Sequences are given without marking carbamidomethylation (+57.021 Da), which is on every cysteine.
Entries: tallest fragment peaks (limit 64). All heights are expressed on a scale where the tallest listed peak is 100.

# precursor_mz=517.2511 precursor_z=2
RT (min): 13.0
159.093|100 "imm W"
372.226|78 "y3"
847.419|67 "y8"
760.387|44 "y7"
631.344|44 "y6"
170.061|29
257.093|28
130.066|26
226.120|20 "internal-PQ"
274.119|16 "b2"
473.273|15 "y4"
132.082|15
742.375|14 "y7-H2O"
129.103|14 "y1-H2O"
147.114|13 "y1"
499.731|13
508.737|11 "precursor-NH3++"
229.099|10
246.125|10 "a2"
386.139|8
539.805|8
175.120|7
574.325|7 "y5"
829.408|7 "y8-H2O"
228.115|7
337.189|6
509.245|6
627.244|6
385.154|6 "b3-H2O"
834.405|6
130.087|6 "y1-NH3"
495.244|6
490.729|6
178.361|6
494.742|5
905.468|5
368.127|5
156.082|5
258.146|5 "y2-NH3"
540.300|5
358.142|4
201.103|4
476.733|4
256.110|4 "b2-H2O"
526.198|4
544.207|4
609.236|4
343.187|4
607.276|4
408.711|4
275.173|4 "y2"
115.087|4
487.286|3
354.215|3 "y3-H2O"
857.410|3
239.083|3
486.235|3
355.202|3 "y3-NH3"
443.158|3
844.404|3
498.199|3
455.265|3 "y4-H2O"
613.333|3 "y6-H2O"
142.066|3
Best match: WSEGTTPQK 99%
PTMs: none | Calculated monoisotopic mass: 1032.4876 Da | Precursor mass error: +0.0 ppm | Share of listed intensity explained: 64% | Cleavages seen: 8 of 8 | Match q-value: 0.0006 | Protein match: Calcium-binding tyrosine phosphorylation-regulated protein (CABYR, O75952) | Residues: 70-78 | Measured neutral mass: 1032.488 Da

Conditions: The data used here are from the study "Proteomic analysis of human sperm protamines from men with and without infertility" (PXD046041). The sample was sourced from Homo sapiens. Sample details: material: sperm; extract: acid-extracted protamines, gel bands of protamine 1 and 2. Enzyme: trypsin. The instrument in this experiment was Orbitrap Fusion Lumos.